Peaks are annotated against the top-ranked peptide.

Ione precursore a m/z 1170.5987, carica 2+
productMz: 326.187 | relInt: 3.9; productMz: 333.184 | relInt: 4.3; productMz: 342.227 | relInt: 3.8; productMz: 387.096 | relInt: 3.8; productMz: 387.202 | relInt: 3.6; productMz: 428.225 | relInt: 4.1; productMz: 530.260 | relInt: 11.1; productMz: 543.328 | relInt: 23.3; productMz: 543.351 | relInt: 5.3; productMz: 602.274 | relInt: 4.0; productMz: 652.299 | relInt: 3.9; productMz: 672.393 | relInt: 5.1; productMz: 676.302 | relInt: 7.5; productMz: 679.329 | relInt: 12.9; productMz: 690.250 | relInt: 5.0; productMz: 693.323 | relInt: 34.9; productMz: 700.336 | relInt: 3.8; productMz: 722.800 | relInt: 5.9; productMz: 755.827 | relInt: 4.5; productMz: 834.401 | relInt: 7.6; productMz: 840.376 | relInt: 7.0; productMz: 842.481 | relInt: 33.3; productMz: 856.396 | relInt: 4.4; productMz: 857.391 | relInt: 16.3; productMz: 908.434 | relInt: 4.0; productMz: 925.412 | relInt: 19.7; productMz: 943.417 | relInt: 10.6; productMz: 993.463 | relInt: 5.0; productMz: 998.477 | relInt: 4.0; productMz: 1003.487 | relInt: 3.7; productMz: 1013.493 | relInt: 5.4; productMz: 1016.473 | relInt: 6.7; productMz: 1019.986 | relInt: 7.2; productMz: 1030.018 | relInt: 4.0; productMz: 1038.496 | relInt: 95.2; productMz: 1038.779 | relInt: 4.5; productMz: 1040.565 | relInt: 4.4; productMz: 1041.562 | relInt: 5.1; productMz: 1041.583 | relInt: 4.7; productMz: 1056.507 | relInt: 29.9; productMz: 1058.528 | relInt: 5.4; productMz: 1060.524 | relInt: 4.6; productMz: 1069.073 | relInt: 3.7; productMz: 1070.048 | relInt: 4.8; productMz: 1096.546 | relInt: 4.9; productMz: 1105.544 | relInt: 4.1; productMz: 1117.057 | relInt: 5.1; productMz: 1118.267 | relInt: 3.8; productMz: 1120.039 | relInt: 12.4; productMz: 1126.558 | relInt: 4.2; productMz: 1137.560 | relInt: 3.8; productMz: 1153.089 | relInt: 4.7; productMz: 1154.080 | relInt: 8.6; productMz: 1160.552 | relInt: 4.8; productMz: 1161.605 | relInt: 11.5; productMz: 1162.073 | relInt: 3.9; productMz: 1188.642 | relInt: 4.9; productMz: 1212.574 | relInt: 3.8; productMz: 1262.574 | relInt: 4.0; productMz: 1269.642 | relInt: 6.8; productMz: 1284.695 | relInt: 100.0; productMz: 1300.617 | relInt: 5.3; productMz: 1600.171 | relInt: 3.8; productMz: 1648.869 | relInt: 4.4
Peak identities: 333.184 [y3]; 543.328 [y5]; 842.481 [y8]; 1040.565 [y10]; 1284.695 [y12]; 530.260 [b4]; 693.323 [b5]; 856.396 [b6]; 943.417 [b7]; 1056.507 [b8]; 1300.617 [b10]; 925.412 [b7-H2O]; 1038.496 [b8-H2O]; 1161.605 [precursor-H2O 2+]; 1162.073 [precursor-NH3 2+]; 652.299 [internal PLDYY]; 1041.562 [y10 isotope]
Possible identities:
- (cam)-FPLDYYSIPFPTPTTPLTGR (0.35)
- anything else (0.65)
Precursor neutral mass: 2339.183 Da

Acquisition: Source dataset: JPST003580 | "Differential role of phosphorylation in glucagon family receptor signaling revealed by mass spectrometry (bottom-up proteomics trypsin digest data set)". The analysed material came from Homo sapiens. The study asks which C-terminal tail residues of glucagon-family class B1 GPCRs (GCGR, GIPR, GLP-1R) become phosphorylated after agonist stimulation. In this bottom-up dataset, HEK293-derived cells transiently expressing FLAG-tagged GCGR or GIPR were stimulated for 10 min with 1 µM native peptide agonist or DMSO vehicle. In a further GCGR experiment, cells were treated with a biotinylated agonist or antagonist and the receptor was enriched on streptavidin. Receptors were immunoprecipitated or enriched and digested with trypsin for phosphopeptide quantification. Sample conditions: strain: FreeStyle 293-F; material: cells; treatment: glucagon (1-29); dose: 1 µM; time: 10 min. The proteins had been digested by trypsin.